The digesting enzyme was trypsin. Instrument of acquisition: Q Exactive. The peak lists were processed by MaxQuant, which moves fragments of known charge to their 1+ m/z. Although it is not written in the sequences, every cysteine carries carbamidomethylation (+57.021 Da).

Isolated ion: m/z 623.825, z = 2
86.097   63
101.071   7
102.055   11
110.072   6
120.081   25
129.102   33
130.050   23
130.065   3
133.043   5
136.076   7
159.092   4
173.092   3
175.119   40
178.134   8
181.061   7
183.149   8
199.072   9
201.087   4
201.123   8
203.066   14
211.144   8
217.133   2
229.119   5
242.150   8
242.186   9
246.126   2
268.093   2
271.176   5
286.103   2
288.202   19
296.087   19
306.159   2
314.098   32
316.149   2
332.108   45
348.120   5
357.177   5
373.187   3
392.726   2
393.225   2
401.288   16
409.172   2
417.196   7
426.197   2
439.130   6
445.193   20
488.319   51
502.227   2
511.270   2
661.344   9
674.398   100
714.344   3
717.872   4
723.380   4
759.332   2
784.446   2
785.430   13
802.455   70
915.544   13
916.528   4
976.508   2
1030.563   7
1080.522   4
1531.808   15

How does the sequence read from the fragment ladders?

The neutral mass calculated from the precursor m/z 623.825 and charge 2+ is 1245.635 Da.

y fragments, read from the C-terminus, starting with one water and one proton (19.018):
y1 175.119: +156.101 = R
y2 288.202: +113.083 = L/I
y3 401.288: +113.086 = L/I
y4 488.319: +87.031 = S
y5 674.398: +186.079 = W
y6 802.455: +128.057 = Q
y7 915.544: +113.089 = L/I
y8 1030.563: +115.019 = D
Taking the last y ion from MH+ leaves 216.08 = a gap consistent with D + T, or E + S

b ladder from the N-terminus, baseline proton = 1.007:
b1 130.050: +129.043 = possibly E
b3 332.108: +202.058 = a gap consistent with A + M, or D + S
b4 445.193: +113.085 = L/I
b6 759.332: +314.139 = a gap consistent with Q + W

Between the cleavages of b 130.050 and y 1030.563, by the precursor mass: 87.04 = S

Putting the steps together: (129.043 Da)SDLQWSLLR. This is not a full sequence. L stands for leucine or isoleucine, which have the same mass.

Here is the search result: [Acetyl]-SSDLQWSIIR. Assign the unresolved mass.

[Acetyl]-S accounts for the 129.043 gap (calc. 129.043).
Total: 1245.635 Da calculated, 1245.635 Da from the precursor.

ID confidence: 99%
Peak assignments: y5 at 674.398, y6 at 802.455, imm L/I at 86.097, y4 at 488.319, b3 at 332.108, y1 at 175.119, b3-H2O at 314.098, b1 at 130.050, b4 at 445.193, y2 at 288.202, y3 at 401.288, internal SD at 203.066, y7 at 915.544, y6-NH3 at 785.430, a1 at 102.055, b2-H2O at 199.072, internal LQ at 242.150, internal SI at 201.123, imm Q at 101.071, a4 at 417.196, y8 at 1030.563, internal DLQ at 357.177, internal DL at 229.119, y2-NH3 at 271.176, imm W at 159.092, y6-H2O at 784.446, b6 at 759.332, y6-H2O^2 at 392.726, internal SDL at 316.149